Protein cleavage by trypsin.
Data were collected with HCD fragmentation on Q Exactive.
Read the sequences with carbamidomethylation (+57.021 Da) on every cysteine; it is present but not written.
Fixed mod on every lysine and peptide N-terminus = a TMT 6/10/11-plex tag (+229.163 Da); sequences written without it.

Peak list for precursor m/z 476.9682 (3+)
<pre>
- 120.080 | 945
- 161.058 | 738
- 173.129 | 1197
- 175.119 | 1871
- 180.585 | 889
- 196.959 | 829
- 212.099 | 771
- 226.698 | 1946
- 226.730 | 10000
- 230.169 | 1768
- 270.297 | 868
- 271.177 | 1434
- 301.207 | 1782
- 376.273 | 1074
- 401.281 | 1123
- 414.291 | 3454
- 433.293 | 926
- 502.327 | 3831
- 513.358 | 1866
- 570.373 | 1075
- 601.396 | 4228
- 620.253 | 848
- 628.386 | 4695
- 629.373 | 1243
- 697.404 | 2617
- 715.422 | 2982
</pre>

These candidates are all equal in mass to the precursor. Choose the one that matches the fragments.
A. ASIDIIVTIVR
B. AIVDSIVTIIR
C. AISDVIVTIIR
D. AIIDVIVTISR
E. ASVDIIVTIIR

It is B, AIVDSIVTIIR.

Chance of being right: 0.99
Assignments:
175.119: y1
230.169: intact tag
271.177: y2-NH3
301.207: b1
401.281: y3
414.291: b2
502.327: y4
513.358: b3
601.396: y5
628.386: b4
697.404: b5-H2O
715.422: b5